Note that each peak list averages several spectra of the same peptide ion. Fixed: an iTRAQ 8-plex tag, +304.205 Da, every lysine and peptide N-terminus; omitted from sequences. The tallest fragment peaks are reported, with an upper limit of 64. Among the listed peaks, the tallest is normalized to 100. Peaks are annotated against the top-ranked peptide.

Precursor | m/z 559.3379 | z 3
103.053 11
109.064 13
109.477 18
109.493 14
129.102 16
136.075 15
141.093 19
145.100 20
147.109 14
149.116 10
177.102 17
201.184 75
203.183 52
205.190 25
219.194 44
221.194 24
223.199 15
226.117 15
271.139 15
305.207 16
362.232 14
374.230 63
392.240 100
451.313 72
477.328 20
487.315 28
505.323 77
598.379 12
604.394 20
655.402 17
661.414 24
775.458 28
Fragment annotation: {"451.313": "y1", "598.379": "y2", "655.402": "y3", "392.240": "b1", "505.323": "b2", "604.394": "b3", "661.414": "b4", "775.458": "b5", "487.315": "b2-H2O", "477.328": "a2", "271.139": "internal VGN", "305.207": "tag ion"}
Best match: SIVGNVFGFK
Assignment confidence: very high
PTMs: only the fixed ones
Formula: C65[13C]14H126N18[15N]2O19
Calculated monoisotopic mass: 1674.9919 Da
Share of listed intensity explained: 46%
Cleavages seen: 8 of 9
Source protein: Ribulose bisphosphate carboxylase large chain (rbcL, O03042)
Location: 119-128
Species: Arabidopsis thaliana
Stretches of unproven order: V6-F7

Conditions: The analysed material came from Arabidopsis thaliana. Fragmented by HCD.